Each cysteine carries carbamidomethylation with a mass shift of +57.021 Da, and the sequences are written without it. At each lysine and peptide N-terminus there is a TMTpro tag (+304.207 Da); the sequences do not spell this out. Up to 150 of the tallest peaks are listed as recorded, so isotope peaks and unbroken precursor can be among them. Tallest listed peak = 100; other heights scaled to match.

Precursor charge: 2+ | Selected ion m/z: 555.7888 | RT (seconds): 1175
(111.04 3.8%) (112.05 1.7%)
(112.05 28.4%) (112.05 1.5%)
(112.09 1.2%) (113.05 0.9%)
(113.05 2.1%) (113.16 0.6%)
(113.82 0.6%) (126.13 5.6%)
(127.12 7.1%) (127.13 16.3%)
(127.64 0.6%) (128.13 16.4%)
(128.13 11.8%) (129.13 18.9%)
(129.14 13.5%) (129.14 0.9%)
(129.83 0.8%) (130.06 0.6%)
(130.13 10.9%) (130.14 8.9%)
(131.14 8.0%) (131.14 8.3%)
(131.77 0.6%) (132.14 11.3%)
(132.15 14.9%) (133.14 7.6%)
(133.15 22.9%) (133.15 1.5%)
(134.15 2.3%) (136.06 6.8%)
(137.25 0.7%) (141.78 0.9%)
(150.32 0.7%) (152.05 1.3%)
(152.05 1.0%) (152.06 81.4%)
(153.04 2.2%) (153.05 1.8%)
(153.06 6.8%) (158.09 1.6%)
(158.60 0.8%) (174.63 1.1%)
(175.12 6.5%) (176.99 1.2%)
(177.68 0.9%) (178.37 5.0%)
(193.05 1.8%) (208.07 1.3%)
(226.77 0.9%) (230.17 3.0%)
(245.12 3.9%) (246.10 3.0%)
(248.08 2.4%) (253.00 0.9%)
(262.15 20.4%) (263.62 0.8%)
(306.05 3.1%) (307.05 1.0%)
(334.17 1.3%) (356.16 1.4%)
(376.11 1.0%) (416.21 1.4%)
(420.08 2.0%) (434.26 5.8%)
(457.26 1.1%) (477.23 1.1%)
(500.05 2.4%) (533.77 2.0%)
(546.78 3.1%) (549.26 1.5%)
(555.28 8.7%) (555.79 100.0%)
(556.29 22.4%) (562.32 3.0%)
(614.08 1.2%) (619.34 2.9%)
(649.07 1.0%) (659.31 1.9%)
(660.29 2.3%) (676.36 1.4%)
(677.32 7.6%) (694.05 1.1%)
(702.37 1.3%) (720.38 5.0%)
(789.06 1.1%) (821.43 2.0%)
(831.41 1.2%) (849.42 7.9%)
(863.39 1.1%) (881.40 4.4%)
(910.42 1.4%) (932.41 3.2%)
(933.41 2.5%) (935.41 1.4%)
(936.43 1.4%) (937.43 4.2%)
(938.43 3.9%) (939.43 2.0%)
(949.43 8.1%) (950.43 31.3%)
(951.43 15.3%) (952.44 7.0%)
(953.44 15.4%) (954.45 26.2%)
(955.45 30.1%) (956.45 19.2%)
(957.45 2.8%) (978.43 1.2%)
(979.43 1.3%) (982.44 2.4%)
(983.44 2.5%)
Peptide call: EQGTESR - very strong, 99%
Molecular formula: C38[13C]7H76N12[15N]2O18; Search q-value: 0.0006; From protein: Lamina-associated polypeptide 2, isoforms alpha/zeta (Tmpo, Q61033); Protein positions: 150-156; Protein's organism: Mus musculus; Stretches of unproven order: none
Assignments: 175.12 is y1; 262.15 is y2; 549.26 is y5; 677.32 is y6; 434.26 is b1; 562.32 is b2; 619.34 is b3; 720.38 is b4; 849.42 is b5; 158.09 is y1-NH3; 245.12 is y2-NH3; 659.31 is y6-H2O; 660.29 is y6-NH3; 702.37 is b4-H2O; 831.41 is b5-H2O; 821.43 is a5; 546.78 is precursor-H2O^2; 555.79 is precursor^2; 112.09 is imm R-NH3; 126.13 is reporter; 127.12 is reporter; 127.13 is reporter; 128.13 is reporter; 128.13 is reporter; 129.13 is reporter; 129.14 is reporter; 129.14 is reporter; 130.13 is reporter; 130.14 is reporter; 131.14 is reporter; 131.14 is reporter; 132.14 is reporter; 132.15 is reporter; 133.14 is reporter; 133.15 is reporter; 133.15 is reporter; 134.15 is reporter; 556.29 is precursor^2 iso1

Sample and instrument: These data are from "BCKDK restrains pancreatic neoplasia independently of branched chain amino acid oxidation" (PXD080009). Biological source: Mus musculus. Experimental condition: material: pancreas tissue; extract: phosphopeptide enrichment (Fe-NTA). The digestion used trypsin. Fragment spectra were generated by HCD and measured on Orbitrap Fusion Lumos.